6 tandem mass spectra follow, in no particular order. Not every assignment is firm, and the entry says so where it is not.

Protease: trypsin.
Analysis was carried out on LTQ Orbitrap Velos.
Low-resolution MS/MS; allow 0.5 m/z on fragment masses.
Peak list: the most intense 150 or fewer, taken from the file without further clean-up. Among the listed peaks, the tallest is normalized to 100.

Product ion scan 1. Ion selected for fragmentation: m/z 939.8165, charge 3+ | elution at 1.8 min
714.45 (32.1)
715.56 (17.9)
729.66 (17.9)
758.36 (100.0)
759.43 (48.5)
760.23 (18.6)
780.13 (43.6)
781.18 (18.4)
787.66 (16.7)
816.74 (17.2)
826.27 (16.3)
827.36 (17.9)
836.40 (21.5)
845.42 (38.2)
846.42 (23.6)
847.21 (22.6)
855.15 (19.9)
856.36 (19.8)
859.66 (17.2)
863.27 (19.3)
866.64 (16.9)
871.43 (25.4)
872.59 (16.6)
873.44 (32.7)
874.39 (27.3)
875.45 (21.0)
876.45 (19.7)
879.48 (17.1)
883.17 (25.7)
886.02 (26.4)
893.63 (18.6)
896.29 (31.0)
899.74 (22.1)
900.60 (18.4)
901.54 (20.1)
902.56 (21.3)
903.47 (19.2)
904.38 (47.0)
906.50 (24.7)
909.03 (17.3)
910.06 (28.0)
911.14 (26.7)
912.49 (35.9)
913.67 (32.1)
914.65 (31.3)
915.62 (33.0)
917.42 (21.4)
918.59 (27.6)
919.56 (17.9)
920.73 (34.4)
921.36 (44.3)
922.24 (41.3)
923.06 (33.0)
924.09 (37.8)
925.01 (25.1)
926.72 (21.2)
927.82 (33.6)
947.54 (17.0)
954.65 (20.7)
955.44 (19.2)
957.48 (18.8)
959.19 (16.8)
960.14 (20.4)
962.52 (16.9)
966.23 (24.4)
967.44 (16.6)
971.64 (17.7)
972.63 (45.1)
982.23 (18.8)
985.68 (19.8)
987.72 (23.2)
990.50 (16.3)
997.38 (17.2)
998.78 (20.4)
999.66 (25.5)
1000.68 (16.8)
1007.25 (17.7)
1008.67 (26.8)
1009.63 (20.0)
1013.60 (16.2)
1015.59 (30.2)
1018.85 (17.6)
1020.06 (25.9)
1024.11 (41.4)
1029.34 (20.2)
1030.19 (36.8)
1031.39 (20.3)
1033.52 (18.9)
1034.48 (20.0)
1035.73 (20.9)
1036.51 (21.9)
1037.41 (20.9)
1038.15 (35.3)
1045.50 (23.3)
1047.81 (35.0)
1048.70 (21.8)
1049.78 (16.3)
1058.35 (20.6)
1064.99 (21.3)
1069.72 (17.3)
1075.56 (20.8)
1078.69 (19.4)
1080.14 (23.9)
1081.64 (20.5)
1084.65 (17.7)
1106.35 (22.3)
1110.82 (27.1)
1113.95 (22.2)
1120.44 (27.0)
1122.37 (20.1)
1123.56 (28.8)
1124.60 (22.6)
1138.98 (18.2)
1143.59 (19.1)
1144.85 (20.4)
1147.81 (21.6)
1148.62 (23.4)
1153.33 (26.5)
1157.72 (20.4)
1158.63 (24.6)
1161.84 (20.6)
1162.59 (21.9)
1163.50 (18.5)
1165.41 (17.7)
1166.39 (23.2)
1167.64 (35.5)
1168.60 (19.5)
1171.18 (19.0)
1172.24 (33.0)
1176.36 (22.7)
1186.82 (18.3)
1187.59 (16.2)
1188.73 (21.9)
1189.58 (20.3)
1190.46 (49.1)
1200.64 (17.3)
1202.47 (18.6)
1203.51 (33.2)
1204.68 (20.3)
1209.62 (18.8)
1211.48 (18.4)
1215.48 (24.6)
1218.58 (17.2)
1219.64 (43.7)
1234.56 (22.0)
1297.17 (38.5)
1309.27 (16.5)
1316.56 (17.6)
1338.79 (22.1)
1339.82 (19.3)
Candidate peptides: none found

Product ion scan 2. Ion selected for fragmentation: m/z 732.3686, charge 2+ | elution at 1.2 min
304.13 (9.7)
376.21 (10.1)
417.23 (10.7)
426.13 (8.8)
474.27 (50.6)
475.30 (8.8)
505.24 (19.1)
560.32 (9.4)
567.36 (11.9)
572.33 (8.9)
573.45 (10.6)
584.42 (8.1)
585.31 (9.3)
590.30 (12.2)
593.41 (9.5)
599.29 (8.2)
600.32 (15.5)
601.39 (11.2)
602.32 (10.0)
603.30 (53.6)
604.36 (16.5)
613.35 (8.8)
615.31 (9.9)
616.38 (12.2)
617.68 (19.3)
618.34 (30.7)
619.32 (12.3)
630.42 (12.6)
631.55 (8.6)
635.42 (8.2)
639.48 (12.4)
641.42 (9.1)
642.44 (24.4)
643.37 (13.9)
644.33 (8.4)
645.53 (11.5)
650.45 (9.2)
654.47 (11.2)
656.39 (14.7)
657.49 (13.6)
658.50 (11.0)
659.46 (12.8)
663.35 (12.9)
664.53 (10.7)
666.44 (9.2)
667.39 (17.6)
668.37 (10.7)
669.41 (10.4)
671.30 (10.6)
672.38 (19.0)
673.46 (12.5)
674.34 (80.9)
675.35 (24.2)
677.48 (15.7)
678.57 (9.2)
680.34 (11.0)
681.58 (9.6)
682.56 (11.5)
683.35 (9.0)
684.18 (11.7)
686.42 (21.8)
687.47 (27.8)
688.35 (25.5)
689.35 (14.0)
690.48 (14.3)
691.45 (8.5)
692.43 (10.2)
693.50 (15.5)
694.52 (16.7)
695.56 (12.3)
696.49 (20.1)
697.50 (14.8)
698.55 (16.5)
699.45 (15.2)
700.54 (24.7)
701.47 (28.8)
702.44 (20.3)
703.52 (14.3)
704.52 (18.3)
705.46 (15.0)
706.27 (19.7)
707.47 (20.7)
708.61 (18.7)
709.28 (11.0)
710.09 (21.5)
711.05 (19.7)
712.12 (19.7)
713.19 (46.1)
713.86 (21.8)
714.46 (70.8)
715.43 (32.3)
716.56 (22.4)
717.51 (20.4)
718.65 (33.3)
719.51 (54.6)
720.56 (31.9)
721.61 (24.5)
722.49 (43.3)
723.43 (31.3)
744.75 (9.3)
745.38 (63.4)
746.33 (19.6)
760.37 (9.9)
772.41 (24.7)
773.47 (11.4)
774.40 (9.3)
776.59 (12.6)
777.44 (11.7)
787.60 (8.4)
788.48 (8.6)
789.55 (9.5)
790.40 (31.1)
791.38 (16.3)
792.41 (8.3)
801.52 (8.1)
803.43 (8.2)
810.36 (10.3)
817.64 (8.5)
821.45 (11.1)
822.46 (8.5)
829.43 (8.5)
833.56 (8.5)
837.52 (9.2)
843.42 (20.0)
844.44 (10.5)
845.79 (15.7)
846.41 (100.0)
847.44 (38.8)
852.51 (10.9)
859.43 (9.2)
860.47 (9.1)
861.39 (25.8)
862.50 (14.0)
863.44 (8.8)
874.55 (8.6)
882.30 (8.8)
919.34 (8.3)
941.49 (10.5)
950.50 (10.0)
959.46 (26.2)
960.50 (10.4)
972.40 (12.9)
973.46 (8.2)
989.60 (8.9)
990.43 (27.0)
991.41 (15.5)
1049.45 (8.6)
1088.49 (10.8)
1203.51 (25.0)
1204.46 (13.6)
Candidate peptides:
1. FLN(deam)ELTAAEGLER: confident
Calculated monoisotopic mass: 1462.7304 Da; Stretches of unproven order: F1-L2, E12-R13
Annotated peaks:
- 304.13: y2
- 376.21: b3
- 417.23: y3
- 474.27: y4
- 475.30: y4 iso1
- 505.24: b4
- 585.31: y5-H2O
- 590.30: a5
- 600.32: b5-H2O
- 603.30: y5
- 604.36: y5 iso1
- 618.34: b5
- 619.32: b5 iso1
- 674.34: y6
- 675.35: y6 iso1
- 745.38: y7
- 746.33: y7 iso1
- 772.41: b7-H2O
- 773.47: b7-H2O iso1
- 790.40: b7
- 791.38: b7 iso1
- 843.42: b8-H2O
- 846.41: y8
- 847.44: y8 iso1
- 861.39: b8
- 862.50: b8 iso1
- 959.46: y9
- 960.50: y9 iso1
- 990.43: b9
- 991.41: b9 iso1
- 1088.49: y10
- 1203.51: y11
- 1204.46: y11 iso1

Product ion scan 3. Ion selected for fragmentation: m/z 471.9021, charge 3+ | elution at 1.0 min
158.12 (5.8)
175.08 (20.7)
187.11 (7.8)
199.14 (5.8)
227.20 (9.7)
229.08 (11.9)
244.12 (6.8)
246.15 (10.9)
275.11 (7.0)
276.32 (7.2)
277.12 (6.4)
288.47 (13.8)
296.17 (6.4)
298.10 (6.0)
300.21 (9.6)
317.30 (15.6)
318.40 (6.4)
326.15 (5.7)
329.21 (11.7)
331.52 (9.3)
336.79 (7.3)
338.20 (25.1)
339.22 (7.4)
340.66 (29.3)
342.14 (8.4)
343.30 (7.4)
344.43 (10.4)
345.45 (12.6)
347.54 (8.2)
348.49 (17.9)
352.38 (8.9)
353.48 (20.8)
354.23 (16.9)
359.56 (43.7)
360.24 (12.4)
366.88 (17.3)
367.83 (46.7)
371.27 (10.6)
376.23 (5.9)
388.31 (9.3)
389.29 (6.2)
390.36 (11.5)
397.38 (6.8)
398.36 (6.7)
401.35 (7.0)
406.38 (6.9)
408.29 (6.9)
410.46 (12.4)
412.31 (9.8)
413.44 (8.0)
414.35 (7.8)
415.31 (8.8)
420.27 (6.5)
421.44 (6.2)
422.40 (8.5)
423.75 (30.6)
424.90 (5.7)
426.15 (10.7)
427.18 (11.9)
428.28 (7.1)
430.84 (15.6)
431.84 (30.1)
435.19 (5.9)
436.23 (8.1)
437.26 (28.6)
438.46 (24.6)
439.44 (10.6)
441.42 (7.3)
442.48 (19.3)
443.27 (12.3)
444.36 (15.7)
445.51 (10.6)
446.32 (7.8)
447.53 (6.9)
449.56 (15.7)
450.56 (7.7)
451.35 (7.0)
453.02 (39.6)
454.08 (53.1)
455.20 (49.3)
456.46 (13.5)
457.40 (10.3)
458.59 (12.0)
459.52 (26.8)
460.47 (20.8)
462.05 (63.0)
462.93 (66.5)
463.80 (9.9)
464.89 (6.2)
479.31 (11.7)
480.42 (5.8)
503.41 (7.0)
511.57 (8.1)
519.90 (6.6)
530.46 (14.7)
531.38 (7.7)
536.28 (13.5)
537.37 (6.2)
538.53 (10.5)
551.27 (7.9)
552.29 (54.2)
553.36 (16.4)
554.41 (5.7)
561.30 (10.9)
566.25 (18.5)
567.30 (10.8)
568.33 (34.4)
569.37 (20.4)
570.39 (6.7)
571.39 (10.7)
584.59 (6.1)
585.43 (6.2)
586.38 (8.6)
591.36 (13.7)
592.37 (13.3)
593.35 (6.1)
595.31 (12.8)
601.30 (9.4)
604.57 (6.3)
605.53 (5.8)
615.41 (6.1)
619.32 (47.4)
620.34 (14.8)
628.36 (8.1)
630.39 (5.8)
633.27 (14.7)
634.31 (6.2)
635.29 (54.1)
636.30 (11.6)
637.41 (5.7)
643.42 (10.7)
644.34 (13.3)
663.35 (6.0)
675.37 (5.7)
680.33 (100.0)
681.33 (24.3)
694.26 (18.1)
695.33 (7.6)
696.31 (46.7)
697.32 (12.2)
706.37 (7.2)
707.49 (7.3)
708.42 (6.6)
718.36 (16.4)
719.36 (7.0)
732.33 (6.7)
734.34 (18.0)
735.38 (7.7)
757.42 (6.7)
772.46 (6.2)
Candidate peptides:
1. YITNE(me)VQDVYR: probable
Calculated monoisotopic mass: 1412.6936 Da; Stretches of unproven order: Y1-N4
Annotated peaks:
- 175.08: y1
- 338.20: y2
- 340.66: y5^2
- 360.24: b3-H2O
- 367.83: b6^2
- 390.36: y6^2
- 431.84: b7^2
- 437.26: y3
- 462.05: y7^2
- 552.29: y4
- 553.36: y4 iso1
- 635.29: b5
- 636.30: b5 iso1
- 680.33: y5
- 681.33: y5 iso1
- 734.34: b6
- 735.38: b6 iso1

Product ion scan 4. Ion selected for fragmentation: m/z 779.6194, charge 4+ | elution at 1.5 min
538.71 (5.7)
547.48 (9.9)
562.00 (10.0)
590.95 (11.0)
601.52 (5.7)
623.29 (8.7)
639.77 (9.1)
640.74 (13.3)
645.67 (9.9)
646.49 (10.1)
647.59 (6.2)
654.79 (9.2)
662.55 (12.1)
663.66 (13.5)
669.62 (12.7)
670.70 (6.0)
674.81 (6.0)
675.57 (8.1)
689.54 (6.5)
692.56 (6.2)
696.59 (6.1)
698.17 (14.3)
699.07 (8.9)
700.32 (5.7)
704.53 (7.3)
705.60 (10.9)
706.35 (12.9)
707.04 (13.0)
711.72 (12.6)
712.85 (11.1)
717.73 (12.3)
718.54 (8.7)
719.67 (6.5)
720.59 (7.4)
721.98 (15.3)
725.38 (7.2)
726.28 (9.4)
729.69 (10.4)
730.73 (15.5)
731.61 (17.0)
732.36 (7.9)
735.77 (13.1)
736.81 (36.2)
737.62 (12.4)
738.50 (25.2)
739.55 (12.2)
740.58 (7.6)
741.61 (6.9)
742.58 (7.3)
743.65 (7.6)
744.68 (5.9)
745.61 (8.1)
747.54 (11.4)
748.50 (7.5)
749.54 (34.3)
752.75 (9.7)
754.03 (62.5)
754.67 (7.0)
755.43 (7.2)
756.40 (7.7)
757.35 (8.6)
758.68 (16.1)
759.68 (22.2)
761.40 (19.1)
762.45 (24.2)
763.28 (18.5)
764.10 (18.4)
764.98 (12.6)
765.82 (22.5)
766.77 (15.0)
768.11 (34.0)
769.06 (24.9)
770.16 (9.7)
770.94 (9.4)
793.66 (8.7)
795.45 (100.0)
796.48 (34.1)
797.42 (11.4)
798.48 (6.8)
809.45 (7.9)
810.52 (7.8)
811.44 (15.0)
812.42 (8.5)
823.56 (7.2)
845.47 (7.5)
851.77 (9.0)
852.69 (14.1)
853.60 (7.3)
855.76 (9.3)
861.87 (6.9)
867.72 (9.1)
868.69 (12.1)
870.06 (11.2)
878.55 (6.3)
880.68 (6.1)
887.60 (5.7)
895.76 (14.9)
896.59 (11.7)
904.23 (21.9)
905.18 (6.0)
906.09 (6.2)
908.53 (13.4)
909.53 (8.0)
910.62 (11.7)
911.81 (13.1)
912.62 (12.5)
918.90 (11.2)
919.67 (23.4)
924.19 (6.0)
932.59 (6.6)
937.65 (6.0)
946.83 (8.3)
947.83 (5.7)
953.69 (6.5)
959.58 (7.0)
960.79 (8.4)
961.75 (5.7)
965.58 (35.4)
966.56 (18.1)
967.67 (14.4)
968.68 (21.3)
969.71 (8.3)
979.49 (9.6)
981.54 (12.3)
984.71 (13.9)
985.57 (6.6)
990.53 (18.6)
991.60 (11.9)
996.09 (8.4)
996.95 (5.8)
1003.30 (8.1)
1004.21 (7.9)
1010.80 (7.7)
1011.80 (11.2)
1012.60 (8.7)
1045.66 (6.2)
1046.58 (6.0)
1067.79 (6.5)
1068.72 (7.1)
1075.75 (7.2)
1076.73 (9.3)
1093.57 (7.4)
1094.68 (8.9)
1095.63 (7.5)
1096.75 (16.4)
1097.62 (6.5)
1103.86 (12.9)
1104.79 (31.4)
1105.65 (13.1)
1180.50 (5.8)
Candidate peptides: none found

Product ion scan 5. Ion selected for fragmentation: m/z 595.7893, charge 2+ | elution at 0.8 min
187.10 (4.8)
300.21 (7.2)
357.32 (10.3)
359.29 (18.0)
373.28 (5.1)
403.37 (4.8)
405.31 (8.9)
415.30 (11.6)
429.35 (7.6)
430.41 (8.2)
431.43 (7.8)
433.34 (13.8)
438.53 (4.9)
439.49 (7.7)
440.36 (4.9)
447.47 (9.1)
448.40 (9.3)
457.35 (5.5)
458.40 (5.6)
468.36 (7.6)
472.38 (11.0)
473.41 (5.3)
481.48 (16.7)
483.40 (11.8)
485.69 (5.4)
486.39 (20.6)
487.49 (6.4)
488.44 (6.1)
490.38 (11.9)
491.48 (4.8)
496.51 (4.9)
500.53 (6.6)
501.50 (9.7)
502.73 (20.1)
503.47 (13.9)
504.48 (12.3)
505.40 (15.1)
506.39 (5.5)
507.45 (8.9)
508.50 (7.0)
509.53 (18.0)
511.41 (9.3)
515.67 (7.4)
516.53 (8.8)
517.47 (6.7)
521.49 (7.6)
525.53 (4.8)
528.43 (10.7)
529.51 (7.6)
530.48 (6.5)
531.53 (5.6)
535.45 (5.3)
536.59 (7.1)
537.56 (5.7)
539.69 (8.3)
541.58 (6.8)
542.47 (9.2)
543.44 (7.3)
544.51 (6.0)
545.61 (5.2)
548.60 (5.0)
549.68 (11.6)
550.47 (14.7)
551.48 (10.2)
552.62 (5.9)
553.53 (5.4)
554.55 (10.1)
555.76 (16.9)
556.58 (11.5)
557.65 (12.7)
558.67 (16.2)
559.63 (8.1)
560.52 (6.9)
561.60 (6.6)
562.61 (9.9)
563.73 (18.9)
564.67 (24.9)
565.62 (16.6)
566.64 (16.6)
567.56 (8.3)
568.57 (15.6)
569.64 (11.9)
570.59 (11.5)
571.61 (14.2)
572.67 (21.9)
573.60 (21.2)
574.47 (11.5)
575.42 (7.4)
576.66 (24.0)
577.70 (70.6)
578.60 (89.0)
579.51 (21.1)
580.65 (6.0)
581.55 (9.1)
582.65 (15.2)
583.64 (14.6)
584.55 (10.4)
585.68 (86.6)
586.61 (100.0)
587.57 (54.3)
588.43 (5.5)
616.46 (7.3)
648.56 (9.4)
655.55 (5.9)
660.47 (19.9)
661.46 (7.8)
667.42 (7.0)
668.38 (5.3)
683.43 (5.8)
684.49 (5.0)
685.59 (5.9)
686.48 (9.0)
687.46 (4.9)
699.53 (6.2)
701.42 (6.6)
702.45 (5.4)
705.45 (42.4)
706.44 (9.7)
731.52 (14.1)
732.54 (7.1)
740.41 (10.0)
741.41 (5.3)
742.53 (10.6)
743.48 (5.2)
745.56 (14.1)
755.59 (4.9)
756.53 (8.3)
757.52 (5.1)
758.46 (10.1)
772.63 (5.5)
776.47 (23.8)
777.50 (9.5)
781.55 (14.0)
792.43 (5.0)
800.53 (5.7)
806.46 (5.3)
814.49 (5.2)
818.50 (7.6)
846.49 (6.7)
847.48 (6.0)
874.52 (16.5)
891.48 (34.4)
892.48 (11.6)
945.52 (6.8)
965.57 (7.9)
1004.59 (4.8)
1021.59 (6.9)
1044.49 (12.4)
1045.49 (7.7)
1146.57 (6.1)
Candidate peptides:
1. DALDAGE(me)C(cam)VVK: probable
Calculated monoisotopic mass: 1189.5649 Da; Stretches of unproven order: D1-A2
Annotated peaks:
- 187.10: b2
- 300.21: b3
- 415.30: b4
- 468.36: b5-H2O
- 486.39: b5
- 487.49: b5 iso1
- 505.40: y4
- 506.39: y4 iso1
- 586.61: parent-H2O^2
- 648.56: y5
- 686.48: b7
- 705.45: y6
- 706.44: y6 iso1
- 758.46: y7-H2O
- 776.47: y7
- 777.50: y7 iso1
- 846.49: b8
- 891.48: y8
- 892.48: y8 iso1
- 945.52: b9
- 1004.59: y9
- 1044.49: b10
- 1045.49: b10 iso1

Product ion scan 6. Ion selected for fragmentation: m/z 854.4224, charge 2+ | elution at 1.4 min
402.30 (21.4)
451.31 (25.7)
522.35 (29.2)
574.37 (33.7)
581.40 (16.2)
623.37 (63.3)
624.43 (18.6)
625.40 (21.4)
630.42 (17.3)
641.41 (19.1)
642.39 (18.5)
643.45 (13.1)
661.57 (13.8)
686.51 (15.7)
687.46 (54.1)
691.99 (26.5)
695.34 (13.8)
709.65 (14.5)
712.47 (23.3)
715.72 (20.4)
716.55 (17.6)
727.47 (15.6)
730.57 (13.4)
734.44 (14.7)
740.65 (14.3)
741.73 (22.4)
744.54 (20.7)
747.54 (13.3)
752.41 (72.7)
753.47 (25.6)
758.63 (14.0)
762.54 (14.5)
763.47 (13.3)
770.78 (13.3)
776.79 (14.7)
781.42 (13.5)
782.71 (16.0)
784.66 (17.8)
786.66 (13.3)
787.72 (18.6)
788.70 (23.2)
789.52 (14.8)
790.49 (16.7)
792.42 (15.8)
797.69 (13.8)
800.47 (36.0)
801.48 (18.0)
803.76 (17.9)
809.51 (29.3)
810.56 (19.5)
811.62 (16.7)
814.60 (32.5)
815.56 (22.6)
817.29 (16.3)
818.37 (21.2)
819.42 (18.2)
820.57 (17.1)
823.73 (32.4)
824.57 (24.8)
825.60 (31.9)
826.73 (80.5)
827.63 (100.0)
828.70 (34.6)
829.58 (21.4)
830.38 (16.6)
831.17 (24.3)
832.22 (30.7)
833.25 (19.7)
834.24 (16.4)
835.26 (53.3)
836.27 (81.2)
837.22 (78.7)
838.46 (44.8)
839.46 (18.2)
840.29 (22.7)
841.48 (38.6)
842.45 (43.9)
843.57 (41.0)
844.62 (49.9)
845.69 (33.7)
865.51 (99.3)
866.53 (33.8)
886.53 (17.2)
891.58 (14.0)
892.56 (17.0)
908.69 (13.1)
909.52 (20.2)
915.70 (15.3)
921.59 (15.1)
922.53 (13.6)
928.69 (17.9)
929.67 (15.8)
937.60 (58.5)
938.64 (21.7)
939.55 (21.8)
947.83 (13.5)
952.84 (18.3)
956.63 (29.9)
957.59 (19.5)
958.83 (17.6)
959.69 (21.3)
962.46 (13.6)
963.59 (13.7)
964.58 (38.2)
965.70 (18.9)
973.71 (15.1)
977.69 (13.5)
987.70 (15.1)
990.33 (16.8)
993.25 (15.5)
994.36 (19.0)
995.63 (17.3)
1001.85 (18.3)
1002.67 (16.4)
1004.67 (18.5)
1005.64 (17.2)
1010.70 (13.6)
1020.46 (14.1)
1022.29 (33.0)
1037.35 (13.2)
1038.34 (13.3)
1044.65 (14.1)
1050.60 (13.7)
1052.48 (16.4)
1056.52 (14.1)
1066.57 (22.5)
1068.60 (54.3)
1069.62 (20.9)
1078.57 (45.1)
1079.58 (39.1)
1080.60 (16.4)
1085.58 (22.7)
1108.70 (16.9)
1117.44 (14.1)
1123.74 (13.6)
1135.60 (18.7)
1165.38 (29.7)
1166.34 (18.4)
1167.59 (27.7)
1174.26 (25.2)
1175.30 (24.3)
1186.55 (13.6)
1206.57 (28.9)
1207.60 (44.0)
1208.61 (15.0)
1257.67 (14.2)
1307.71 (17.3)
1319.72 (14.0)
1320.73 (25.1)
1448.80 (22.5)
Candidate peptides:
1. MQQLQ(deam)NVIETAFER: possible
2. MQQLQN(deam)VIETAFER: unlikely
3. MQQ(deam)LQNVIETAFER: unlikely
Annotated peaks (top candidate):
- 451.31: y3
- 522.35: y4
- 623.37: y5
- 624.43: y5 iso1
- 630.42: b5
- 734.44: y6-H2O
- 752.41: y6
- 753.47: y6 iso1
- 865.51: y7
- 866.53: y7 iso1
- 939.55: b8-NH3
- 956.63: b8
- 957.59: b8 iso1
- 964.58: y8
- 965.70: y8 iso1
- 1078.57: y9
- 1079.58: y9 iso1
- 1085.58: b9
- 1186.55: b10
- 1207.60: y10
- 1208.61: y10 iso1
- 1257.67: b11
- 1320.73: y11
- 1448.80: y12